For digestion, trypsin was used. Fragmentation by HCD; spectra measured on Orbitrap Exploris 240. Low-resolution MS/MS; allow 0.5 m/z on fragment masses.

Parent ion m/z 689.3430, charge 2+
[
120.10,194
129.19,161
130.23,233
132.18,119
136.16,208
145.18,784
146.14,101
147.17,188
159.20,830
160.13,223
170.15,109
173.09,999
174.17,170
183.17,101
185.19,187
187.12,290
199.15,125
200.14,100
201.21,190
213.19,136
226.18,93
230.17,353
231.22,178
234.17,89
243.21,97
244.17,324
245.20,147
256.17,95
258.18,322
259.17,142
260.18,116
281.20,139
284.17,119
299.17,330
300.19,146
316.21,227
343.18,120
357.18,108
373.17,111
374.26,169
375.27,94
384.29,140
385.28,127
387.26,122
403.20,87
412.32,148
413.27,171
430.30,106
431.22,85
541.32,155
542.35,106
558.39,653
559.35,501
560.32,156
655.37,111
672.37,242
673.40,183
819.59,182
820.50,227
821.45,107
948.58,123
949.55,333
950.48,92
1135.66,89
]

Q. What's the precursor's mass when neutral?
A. 1376.671 Da, calculated as (m/z − 1.00728) × 2.

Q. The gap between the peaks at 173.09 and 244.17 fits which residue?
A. They sit 71.08 apart, and that matches alanine (A) (residue mass 71.04).

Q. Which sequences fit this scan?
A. TAAWEFNPSNIK
Probability correct: 0.99

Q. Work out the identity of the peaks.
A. 120.10 [imm. F], 129.19 [y1-H2O], 130.23 [y1-NH3], 145.18 [a2], 147.17 [y1], 159.20 [imm. W], 173.09 [b2], 226.18 [b3-H2O], 243.21 [y2-NH3], 244.17 [b3], 357.18 [y3-NH3], 374.26 [y3], 412.32 [b4-H2O], 430.30 [b4], 541.32 [b5-H2O or y5-NH3], 558.39 [y5], 655.37 [y6-NH3], 672.37 [y6], 819.59 [y7], 820.50 [b7], 821.45 [b7 M+1], 948.58 [y8]

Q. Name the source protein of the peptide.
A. H(+)-transporting two-sector ATPase (551093, A0A7M7II03), residues 130 to 141.

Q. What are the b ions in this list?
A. b2, b3, b4 and b7.

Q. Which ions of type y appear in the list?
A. y1, y3, y5, y6, y7 and y8.

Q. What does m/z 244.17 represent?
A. At m/z 244.17: b3, corresponding to the first 3 residues (TAA), charge 1+.